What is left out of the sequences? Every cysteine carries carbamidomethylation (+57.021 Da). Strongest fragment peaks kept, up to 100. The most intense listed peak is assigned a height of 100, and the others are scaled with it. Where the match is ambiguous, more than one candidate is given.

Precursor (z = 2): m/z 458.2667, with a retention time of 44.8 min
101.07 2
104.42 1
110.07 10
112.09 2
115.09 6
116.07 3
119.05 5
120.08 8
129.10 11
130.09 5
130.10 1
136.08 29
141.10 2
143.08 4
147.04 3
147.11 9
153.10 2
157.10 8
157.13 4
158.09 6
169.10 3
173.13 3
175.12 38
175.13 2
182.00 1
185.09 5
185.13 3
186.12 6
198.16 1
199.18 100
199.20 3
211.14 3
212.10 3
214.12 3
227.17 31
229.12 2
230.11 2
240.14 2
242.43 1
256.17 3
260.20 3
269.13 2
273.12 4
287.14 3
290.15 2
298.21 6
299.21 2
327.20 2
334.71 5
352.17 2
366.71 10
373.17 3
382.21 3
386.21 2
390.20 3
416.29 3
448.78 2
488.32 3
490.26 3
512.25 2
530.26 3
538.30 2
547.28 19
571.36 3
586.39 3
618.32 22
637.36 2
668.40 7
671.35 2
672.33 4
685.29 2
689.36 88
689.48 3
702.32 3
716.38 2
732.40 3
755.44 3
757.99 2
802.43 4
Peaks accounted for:
112.09: imm R-NH3
115.09: int(AA-CO)
143.08: int(AA)
157.13: int(IA-CO)
158.09: y1-NH3
175.12: y1
185.13: int(IA)
199.18: a2
227.17: b2
229.12: int(LD)
256.17: int(IAA)
273.12: y2-NH3
287.14: int(AAGS)
290.15: y2
298.21: b3
373.17: int(GSLD)
386.21: y3-NH3
490.26: y4
547.28: y5
618.32: y6
671.35: y7-H2O
672.33: y7-NH3
689.36: y7
802.43: y8
Proposed sequence: LIAAGSLDR
Chance of being right: 99%
Calculated monoisotopic mass: 914.5185 Da
Error: +0.3 ppm
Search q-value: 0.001
Neutral mass: 914.519 Da
Order not shown by the fragments: S6-L7

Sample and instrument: Source species: Saccharomycopsis capsularis. Sample details: strain: CBS7262; material: cells; time: vegetative growth, 3 days; medium: YPD agar. Proteolytic enzyme: trypsin. The peptide ions were fragmented by HCD; the mass spectrometer was Q Exactive.